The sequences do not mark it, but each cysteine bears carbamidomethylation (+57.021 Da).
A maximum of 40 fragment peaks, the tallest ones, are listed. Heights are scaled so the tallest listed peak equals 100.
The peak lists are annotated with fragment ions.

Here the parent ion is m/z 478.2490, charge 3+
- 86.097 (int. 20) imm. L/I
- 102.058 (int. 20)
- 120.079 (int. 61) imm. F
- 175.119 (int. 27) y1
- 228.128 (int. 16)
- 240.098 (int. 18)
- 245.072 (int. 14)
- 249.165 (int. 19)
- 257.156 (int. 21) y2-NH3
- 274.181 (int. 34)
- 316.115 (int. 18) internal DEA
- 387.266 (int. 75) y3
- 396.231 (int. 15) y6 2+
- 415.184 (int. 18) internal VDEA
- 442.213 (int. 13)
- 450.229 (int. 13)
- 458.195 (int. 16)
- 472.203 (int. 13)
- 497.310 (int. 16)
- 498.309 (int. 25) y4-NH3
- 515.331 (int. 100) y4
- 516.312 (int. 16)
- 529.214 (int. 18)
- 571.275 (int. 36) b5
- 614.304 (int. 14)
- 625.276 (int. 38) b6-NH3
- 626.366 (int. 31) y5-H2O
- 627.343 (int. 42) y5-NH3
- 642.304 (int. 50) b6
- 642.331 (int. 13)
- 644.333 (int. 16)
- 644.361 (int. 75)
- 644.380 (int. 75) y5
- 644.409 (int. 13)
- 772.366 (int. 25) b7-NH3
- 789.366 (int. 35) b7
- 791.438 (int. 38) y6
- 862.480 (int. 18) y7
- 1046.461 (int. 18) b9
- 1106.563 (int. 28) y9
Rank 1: LNVDEAFEQLVR
Est. probability: 99%
Modified residues: none
Calculated monoisotopic mass: 1431.7358 Da
Precursor error: -7.4 ppm
Share of listed intensity explained: 69%
Backbone bonds with an ion: 7 of 11
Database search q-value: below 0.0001
Source protein: Ras-related protein R-Ras (RRAS, P10301)
Protein's organism: Homo sapiens
Measured neutral mass: 1431.725 Da

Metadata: Species of origin: Homo sapiens. The protein sample was treated with trypsin for digestion. Instrument = TripleTOF 5600.